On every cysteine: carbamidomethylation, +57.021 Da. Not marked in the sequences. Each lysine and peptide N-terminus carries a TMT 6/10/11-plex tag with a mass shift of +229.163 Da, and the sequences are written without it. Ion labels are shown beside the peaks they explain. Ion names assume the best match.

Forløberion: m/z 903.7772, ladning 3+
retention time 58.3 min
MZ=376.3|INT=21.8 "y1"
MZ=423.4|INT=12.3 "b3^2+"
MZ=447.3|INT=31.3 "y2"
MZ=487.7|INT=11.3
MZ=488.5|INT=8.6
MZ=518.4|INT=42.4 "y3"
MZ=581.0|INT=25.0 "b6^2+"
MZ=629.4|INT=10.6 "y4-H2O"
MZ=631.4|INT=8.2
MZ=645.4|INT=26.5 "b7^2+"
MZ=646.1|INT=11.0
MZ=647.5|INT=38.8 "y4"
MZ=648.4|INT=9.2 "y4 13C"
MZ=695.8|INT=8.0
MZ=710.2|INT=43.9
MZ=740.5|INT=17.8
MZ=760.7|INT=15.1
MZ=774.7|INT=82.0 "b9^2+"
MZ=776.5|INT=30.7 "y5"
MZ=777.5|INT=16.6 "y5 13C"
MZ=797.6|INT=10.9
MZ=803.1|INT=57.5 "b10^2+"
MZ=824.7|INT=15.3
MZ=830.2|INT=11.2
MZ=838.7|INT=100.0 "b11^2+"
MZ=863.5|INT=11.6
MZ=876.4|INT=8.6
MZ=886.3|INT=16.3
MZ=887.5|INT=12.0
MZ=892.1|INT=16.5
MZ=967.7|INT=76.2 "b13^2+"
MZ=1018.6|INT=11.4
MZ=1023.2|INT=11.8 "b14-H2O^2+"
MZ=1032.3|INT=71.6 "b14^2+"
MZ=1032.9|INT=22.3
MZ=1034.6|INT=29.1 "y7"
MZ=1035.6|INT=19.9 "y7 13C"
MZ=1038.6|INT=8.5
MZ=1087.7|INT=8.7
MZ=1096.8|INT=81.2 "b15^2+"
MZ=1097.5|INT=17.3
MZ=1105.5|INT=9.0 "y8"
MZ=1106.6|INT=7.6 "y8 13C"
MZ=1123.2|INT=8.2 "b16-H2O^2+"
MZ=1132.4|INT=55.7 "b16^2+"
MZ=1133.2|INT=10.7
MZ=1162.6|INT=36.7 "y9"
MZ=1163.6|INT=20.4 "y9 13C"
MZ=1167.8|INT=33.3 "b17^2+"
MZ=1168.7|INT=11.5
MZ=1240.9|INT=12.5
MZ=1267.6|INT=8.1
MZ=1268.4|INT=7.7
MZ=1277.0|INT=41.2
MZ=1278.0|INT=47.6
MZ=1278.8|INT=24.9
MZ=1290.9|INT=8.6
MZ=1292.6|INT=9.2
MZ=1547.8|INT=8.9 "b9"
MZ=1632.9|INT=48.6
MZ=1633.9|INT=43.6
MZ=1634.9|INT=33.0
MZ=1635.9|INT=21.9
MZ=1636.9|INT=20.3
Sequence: EKEEGEEEEGAEEEEAAK
How sure: 0.99
Close rivals: none close
Modified residues: only the fixed ones; Molecular formula: C104[13C]12H184N23[15N]3O47; Theoretical neutral mass: 2708.3121 Da; Bonds covered: 11 of 17; Taxon: Mus musculus

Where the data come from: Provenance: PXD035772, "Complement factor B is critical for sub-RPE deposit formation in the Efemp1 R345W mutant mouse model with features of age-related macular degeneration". This one is from Mus musculus. Proteins were digested with trypsin. Fragment spectra were generated by CID and measured on Orbitrap Fusion Lumos. Fragments were measured at unit resolution, so match them within 0.5 m/z.